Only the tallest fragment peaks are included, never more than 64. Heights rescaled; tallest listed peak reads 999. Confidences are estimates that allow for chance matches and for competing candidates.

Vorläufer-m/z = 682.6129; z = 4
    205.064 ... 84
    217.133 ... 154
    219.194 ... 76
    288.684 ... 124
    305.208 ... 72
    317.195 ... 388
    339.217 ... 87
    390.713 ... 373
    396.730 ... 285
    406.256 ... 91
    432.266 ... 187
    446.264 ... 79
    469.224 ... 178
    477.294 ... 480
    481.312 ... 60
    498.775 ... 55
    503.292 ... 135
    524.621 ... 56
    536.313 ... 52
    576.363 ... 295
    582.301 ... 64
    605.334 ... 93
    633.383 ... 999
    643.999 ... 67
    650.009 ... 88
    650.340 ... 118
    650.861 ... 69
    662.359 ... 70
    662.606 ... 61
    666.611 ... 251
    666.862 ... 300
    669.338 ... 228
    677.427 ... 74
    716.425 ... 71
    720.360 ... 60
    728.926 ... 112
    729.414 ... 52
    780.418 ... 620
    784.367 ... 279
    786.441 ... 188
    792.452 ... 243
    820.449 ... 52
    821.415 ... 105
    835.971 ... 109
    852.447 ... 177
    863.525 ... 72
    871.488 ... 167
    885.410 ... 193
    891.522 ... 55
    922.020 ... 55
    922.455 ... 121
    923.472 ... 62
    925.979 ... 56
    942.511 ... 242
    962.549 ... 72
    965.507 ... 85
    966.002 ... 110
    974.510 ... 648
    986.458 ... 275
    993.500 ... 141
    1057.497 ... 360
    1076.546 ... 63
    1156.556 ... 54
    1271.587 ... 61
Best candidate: [iTRAQ8plex]-TAVGM[Oxidation]PFK[iTRAQ8plex]DVATTDSIFM[Oxidation]R - confident, 99%
Modified residues: an iTRAQ 8-plex tag on the N-terminus, oxidation on M5, an iTRAQ 8-plex tag on K8 and oxidation on M18
Explained intensity: 75%
Backbone bonds with an ion: 16 of 18
Order not fixed by the main ion series: F17-R19
Matched peaks:
469.22  y3
582.30  y4
669.34  y5
784.37  y6
885.41  y7
986.46  y8
1057.50  y9
1156.56  y10
1271.59  y11
852.45  y12^2
925.98  y13^2
974.51  y14^2
650.01  y14^3
1076.55  y16^2
406.26  b1
477.29  b2
576.36  b3
633.38  b4
780.42  b5
728.93  b8^2
786.44  b9^2
835.97  b10^2
871.49  b11^2
922.02  b12^2
605.33  y5-CH4SO
720.36  y6-CH4SO
821.42  y7-CH4SO
922.46  y8-CH4SO
993.50  y9-CH4SO
820.45  y12-CH4SO^2
942.51  y14-CH4SO^2
965.51  y14-H2O^2
966.00  y14-NH3^2
716.43  b5-CH4SO
666.61  p-CH4SO^4
205.06  int. GM[Oxidation]
677.43  int. PFK[iTRAQ8plex]
792.45  int. PFK[iTRAQ8plex]D
891.52  int. PFK[iTRAQ8plex]DV
650.34  y14^3 isotope
666.86  p-CH4SO^4 isotope

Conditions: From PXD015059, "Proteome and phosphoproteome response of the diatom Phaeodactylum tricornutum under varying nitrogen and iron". Sample source (organism): Phaeodactylum tricornutum. The proteins had been digested by trypsin. The instrument used was LTQ Orbitrap Velos.